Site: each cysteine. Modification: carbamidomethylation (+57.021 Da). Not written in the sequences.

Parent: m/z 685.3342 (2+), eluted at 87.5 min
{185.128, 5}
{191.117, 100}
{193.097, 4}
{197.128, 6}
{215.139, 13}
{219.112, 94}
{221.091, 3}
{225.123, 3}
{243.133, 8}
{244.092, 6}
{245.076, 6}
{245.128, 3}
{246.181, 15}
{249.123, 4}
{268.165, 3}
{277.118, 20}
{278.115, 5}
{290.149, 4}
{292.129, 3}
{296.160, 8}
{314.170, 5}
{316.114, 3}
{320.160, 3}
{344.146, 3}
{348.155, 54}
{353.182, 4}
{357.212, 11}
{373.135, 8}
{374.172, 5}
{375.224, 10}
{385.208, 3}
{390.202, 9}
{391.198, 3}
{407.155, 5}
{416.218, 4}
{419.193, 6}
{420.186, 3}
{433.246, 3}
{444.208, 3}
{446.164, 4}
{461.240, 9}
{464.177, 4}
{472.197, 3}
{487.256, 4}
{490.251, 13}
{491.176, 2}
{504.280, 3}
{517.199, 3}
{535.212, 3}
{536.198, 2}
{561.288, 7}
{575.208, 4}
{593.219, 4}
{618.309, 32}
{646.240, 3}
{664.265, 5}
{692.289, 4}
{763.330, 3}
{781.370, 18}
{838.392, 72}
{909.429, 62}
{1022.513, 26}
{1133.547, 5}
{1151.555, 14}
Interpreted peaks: 246.181 (y2 +VK) | 375.224 (y3 +E) | 490.251 (y4 +D) | 561.288 (y5 +A) | 618.309 (y6 +G) | 781.370 (y7 +Y) | 838.392 (y8 +G) | 909.429 (y9 +A) | 1022.513 (y10 +L) | 1151.555 (y11 +E) | 219.112 (b2 +AF) | 348.155 (b3 +E) | 461.240 (b4 +L) | 357.212 (y3-H2O) | 1133.547 (y11-H2O) | 191.117 (a2) | 320.160 (a3) | 433.246 (a4) | 185.128 (internal-LA) | 193.097 (internal-GY-CO) | 215.139 (internal-EL-CO) | 221.091 (internal-GY) | 225.123 (internal-EL-H2O) | 243.133 (internal-EL) | 244.092 (internal-GAD) | 245.076 (internal-DE) | 249.123 (internal-FE-CO) | 277.118 (internal-FE) | 278.115 (internal-GYG) | 292.129 (internal-AGY) | 296.160 (internal-ELA-H2O) | 314.170 (internal-ELA) | 316.114 (internal-ADE) | 344.146 (internal-DEV) | 373.135 (internal-GADE) | 390.202 (internal-FEL) | 407.155 (internal-YGAD)
Proposed peptide: AFELAGYGADEVK (99%)
Modifications: none; Formula: C62H92N14O21; Bond coverage: 10 of 12; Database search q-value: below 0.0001; Source protein: Aspartate--tRNA(Asp/Asn) ligase (aspS, Q5LUX6); Residues: 505-517; Species: Ruegeria pomeroyi; Neutral mass: 1368.654 Da; Residues whose order the peaks leave open: A1-F2, V12-K13

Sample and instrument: Species listed for the study: Alteromonas macleodii and Ruegeria pomeroyi DSS-3. Recorded for this sample: strain: DSS-3; material: cells; medium: acetate. The protease used was trypsin. Mass spectrometer: Orbitrap Fusion.